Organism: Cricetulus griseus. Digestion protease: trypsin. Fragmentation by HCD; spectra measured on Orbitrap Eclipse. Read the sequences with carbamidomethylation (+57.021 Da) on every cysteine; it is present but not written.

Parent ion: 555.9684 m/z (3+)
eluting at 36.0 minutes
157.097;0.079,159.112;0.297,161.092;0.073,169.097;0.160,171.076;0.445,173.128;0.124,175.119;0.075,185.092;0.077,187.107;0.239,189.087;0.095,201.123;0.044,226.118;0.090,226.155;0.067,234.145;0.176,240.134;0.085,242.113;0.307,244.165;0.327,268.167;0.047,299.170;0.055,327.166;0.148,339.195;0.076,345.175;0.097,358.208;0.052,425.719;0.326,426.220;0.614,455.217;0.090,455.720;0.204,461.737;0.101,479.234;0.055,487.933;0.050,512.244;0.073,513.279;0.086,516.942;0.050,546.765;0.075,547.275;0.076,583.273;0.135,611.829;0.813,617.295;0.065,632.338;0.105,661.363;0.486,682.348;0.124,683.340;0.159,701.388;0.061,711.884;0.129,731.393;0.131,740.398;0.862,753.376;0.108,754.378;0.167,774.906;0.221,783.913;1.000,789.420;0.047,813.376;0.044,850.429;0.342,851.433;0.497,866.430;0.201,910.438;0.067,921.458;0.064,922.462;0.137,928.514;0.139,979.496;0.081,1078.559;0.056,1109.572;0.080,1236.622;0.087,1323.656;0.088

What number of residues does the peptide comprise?
16 residues.

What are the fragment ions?
783.913 y15²⁺; 740.398 y14²⁺; 611.829 y11²⁺; 661.363 y12²⁺; 244.165 y2; 159.112 a2; 187.107 b2; 774.906 y15-H2O²⁺; 866.430 y8; 169.097 b2-H2O; 327.166 b4-H2O; 731.393 y14-H2O²⁺; 173.128 int TV-CO; 345.175 b4; 226.118 b3-H2O; 1109.572 y10; 226.155 y2-H2O; 358.208 y3; 201.123 int TV

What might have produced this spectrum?
  VSGTVISRPPGQENPK (99%)

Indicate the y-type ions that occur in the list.
y2, y3, y8, y10, y11, y12, y14 and y15.

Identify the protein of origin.
Aspartate--tRNA ligase, mitochondrial (Dars2, G3GZL2), residues 115 to 130.

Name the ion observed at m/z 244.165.
The m/z 244.165 peak is y2, meaning the last 2 residues (PK), charge 1+.

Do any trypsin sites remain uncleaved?
The peptide contains none.